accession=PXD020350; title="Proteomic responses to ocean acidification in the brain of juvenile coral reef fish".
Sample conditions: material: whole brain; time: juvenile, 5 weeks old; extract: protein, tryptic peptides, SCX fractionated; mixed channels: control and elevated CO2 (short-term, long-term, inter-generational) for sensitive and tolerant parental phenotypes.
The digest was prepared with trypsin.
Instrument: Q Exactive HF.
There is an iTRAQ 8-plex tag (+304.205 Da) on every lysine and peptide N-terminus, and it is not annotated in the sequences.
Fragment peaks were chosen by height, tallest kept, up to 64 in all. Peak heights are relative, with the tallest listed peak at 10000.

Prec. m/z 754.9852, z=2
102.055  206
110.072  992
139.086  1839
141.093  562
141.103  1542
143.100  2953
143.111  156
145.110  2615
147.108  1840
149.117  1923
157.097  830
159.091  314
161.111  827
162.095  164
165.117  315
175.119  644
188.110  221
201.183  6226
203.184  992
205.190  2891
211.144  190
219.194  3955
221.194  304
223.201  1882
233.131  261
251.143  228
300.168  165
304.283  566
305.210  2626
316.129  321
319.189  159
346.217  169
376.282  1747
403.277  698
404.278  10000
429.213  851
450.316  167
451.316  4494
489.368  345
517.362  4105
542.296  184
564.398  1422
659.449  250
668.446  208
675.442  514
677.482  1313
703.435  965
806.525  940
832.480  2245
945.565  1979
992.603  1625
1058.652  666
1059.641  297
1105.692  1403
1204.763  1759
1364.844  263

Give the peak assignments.
102.055 → imm(E)
159.091 → imm(W)
300.168 → internal-IW
305.210 → intact tag
316.129 → internal-WE
376.282 → a1
404.278 → b1
429.213 → internal-IWE
451.316 → y1
489.368 → a2
517.362 → b2
542.296 → internal-IWEL
564.398 → y2
675.442 → a3
677.482 → y3
703.435 → b3
806.525 → y4
832.480 → b4
945.565 → b5
992.603 → y5
1058.652 → b6
1105.692 → y6

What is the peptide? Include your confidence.
VIWELIK (prob. 99%)